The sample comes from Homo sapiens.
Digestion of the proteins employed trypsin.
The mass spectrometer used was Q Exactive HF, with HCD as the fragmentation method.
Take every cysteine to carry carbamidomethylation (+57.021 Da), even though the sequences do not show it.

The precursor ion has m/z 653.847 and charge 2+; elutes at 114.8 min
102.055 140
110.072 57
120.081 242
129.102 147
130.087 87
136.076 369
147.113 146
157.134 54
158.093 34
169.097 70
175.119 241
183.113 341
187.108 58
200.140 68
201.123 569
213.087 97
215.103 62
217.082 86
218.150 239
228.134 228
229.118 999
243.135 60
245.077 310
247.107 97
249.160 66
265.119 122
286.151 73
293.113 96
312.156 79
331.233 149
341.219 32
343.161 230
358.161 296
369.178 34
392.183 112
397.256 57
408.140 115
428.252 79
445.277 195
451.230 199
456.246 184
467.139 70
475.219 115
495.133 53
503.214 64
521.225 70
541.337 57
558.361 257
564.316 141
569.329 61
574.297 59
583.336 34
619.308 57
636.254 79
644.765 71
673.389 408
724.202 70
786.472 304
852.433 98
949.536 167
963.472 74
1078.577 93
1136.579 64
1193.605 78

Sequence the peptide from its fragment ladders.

The precursor ion at m/z 653.847 carries charge 2+, so its neutral mass is 1305.679 Da.

Here is the y series, read from the C-terminus and starting from water plus a proton (19.018):
y1 147.113: +128.095 = K
y2 218.150: +71.037 = A
y3 331.233: +113.083 = L/I
y4 445.277: +114.044 = N
y5 558.361: +113.084 = L/I
y6 673.389: +115.028 = D
y7 786.472: +113.083 = L/I
y8 949.536: +163.064 = Y
y9 1078.577: +129.041 = E
y10 1193.605: +115.028 = D
From: last y ion; to: whole peptide (MH+); difference: 113.08 = L/I

For the b series, read from the N-terminus and start from a proton (1.007):
b2 229.118: +228.111 = possibly D + L/I, or E + V, or M + P (order not shown)
b3 358.161: +129.043 = E
b4 521.225: +163.064 = Y

The assignment is LDEYLDLNIAK, and calculation gives its mass as 1305.682 Da. These steps cannot tell L from I.

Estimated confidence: 0.99
Ion assignments:
147.113: y1
218.150: y2
331.233: y3
445.277: y4
558.361: y5
673.389: y6
786.472: y7
949.536: y8
1078.577: y9
1193.605: y10
229.118: b2
358.161: b3
521.225: b4
129.102: y1-H2O
130.087: y1-NH3
200.140: y2-H2O
428.252: y4-NH3
541.337: y5-NH3
503.214: b4-H2O
201.123: a2
217.082: internal DE-CO
228.134: internal LN
245.077: internal DE
265.119: internal EY-CO
293.113: internal EY
341.219: internal LNI
343.161: internal DLN
392.183: internal YLD
408.140: internal DEY
456.246: internal LDLN
102.055: immonium E
136.076: immonium Y